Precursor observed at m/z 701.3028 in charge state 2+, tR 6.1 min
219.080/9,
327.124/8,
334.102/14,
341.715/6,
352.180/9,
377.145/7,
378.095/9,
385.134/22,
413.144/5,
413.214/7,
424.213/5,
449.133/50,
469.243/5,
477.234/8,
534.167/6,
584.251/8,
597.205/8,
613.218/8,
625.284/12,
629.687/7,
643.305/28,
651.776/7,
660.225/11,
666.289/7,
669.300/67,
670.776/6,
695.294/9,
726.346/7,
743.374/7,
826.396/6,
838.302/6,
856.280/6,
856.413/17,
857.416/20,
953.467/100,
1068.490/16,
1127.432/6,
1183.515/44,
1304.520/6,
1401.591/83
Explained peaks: 413.214 = y3 | 643.305 = y5 | 856.413 = y7 | 953.467 = y8 | 477.234 = y8 2+ | 1068.490 = y9 | 1183.515 = y10 | 219.080 = b2 | 334.102 = b3 | 449.133 = b4 | 660.225 = b6 | 625.284 = y5-H2O | 385.134 = b4-CH4SO | 695.294 = b7-CH4SO | 669.300 = p-CH4SO 2+ | 1401.591 = p | 378.095 = internal-M(ox)DD
Hits:
- AM(ox)DDPNVTEHEK (0.99)
Modifications: oxidation on M2; Mass error: +2.3 ppm; Share of listed intensity explained: 76%; Backbone bonds with an ion: 7 of 11; Protein match: Carnitine O-acetyltransferase (CRAT, Q08DN5); Protein positions: 481-492; Neutral mass: 1400.591 Da

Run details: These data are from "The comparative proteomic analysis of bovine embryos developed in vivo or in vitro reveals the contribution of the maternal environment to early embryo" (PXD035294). The sample was sourced from Bos taurus. Sample conditions: material: pool of 4 embryos; time: 8-12 cell stage. Enzyme: trypsin. Analysis was carried out on timsTOF.